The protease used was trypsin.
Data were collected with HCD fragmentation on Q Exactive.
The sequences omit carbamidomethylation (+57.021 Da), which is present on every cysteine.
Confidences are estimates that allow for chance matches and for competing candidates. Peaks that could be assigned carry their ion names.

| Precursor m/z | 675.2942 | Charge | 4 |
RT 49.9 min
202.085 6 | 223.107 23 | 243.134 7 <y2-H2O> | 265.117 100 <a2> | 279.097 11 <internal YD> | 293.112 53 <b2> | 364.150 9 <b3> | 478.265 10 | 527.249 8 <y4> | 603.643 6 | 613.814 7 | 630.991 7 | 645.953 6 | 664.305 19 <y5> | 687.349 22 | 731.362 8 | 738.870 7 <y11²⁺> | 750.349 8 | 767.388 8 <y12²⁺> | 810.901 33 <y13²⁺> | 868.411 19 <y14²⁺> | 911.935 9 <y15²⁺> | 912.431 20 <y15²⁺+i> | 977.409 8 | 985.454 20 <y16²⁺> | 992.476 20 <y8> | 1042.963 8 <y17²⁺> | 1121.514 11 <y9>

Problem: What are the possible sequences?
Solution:
#1 YEASYDM(+15.99)SDSGK(+114.04)LESLQHHEEL - almost certain, 99%

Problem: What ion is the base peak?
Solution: The signal at m/z 265.117 is annotated a2: the first 2 residues (YE), charge 1+, minus CO.